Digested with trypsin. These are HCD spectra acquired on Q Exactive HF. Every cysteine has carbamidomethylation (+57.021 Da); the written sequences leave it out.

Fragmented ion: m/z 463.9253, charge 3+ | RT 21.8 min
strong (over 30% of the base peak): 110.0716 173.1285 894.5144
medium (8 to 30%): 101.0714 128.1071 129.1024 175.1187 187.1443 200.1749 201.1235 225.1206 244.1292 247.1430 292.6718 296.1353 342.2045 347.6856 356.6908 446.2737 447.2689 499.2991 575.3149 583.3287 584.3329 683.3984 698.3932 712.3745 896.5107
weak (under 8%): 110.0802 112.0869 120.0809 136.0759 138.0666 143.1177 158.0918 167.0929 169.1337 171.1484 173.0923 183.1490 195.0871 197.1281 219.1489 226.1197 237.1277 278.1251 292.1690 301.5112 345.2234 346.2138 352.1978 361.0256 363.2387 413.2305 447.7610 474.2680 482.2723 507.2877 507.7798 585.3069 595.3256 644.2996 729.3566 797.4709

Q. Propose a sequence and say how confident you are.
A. TVTGHPVAQPQVR (very strong)

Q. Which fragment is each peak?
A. 175.1187: y1, 499.2991: y4, 698.3932: y6, 894.5144: y8, 447.7610: y8²⁺, 595.3256: y11²⁺, 201.1235: b2, 158.0918: y1-NH3, 482.2723: y4-NH3, 507.7798: y9-NH3²⁺, 173.1285: a2, 167.0929: int(GH-CO), 169.1337: int(PV-CO), 195.0871: int(GH), 197.1281: int(PV), 226.1197: int(QP), 278.1251: int(TGH-H2O), 296.1353: int(TGH), 101.0714: imm(Q), 110.0716: imm(H), 112.0869: imm(R-NH3)

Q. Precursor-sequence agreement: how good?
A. The computed m/z is 463.9248; the error is therefore +1.2 ppm.